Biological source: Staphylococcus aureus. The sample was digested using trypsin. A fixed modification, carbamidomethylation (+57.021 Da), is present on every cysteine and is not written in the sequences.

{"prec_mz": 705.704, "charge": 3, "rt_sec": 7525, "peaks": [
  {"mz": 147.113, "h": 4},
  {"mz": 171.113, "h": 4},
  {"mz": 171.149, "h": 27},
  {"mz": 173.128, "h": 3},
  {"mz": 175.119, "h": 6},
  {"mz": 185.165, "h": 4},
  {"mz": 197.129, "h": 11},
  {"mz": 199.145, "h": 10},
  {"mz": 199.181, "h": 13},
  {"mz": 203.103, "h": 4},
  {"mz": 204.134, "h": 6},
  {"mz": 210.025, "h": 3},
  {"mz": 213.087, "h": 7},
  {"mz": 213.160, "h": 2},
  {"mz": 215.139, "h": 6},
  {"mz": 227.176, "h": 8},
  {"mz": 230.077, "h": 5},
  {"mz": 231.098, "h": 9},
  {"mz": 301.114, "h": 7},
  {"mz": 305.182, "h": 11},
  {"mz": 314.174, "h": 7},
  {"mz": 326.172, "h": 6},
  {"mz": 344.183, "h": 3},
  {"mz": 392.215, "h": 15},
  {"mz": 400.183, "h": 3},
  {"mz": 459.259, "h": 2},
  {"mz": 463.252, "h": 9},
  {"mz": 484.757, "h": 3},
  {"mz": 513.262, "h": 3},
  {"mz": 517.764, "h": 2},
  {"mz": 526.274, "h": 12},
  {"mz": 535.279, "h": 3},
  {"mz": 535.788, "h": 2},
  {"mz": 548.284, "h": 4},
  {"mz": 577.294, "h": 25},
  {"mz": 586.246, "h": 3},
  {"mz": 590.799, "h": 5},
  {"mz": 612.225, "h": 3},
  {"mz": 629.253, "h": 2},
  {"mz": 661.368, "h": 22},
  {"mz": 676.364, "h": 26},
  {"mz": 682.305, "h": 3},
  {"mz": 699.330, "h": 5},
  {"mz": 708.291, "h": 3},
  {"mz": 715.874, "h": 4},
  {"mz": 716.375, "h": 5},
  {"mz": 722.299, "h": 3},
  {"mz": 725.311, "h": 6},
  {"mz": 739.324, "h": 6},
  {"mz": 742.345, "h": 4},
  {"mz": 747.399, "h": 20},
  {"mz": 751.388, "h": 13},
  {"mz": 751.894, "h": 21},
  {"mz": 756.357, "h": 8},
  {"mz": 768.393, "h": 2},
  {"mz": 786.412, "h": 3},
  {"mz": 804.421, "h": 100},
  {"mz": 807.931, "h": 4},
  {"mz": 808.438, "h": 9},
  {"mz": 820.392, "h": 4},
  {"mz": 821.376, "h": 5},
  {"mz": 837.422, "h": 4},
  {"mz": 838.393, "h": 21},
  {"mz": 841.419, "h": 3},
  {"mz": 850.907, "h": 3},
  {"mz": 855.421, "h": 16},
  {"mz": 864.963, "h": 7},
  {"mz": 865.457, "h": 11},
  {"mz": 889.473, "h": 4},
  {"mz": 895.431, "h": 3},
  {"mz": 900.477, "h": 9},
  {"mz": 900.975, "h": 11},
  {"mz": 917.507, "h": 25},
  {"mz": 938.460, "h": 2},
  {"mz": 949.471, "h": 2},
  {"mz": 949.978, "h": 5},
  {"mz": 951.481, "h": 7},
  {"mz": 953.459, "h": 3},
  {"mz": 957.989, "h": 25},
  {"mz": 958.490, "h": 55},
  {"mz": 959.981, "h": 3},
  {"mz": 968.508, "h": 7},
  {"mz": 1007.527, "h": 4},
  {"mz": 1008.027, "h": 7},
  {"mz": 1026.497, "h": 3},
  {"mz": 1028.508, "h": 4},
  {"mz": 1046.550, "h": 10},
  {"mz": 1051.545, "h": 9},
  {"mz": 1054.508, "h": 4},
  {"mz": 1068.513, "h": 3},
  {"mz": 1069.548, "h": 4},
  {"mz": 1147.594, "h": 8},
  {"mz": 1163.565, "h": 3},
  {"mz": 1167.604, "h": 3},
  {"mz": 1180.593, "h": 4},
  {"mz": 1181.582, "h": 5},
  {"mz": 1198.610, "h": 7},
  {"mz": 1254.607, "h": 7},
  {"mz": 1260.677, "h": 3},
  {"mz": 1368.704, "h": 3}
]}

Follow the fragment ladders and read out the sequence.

Neutral precursor mass: 2114.090 Da, from m/z 705.704 at charge 3+.

The y series goes from the C-terminus, and its starting value is water plus a proton (19.018):
y1 147.113: +128.095 = K
y2 204.134: +57.021 = G
y3 305.182: +101.048 = T
y4 392.215: +87.033 = S
y5 463.252: +71.037 = A
y6 577.294: +114.042 = N
y7 676.364: +99.070 = V
y8 747.399: +71.035 = A
y9 804.421: +57.022 = G
y10 917.507: +113.086 = L/I
y11 1046.550: +129.043 = E
y12 1147.594: +101.044 = T
y13 1260.677: +113.083 = L/I
Mass difference, last y ion to MH+: 854.42 = a gap, not read here

b ions: N-terminus first, starting mass one proton (1.007):
b2 227.176: +226.169 = maybe L/I + L/I
b ion 699.330: +472.154 = a gap, not read here
b ion 756.357: +57.027 = G
b ion 855.421: +99.064 = V
b ion 968.508: +113.087 = L/I
b ion 1069.548: +101.040 = T
b ion 1368.704: +299.156 = a gap that could be L/I + W

Partial sequence: [226.169 Da][472.154 Da]GVLTELGAVNASTGK. Each L may be isoleucine.

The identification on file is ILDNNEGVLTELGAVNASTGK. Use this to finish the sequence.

Gap 226.169 -> IL (226.168)
Gap 472.154 -> DNNE (472.155)
Peptide mass: 2114.086 Da (calculated).

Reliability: confident
Fragment matches:
* 147.113 = y1
* 171.113 = internal LG
* 185.165 = internal VL-CO
* 197.129 = internal LT-H2O
* 199.181 = a2
* 203.103 = internal TE-CO
* 204.134 = y2
* 213.087 = internal TE-H2O
* 213.160 = internal VL
* 215.139 = internal LT
* 227.176 = b2
* 230.077 = internal DN
* 231.098 = internal TE
* 301.114 = internal NEG
* 305.182 = y3
* 326.172 = internal LTE-H2O
* 344.183 = internal LTE
* 392.215 = y4
* 400.183 = internal NEGV
* 459.259 = y10^2
* 463.252 = y5
* 577.294 = y6
* 676.364 = y7
* 682.305 = b6-NH3
* 699.330 = b6
* 739.324 = b7-NH3
* 747.399 = y8
* 756.357 = b7
* 786.412 = y9-H2O
* 804.421 = y9
* 838.393 = b8-NH3
* 855.421 = b8
* 900.477 = y10-NH3
* 917.507 = y10
* 951.481 = b9-NH3
* 968.508 = b9
* 1046.550 = y11
* 1051.545 = b10-H2O
* 1069.548 = b10
* 1147.594 = y12
* 1180.593 = b11-H2O
* 1260.677 = y13
* 1368.704 = b13
Another precursor seems to contribute: VVDANIAAQRADIDLPFER/3 at m/z 705.04, with y1 175.119, b2 199.145, b3 314.174, y4 548.284, y5 661.368, y7 889.473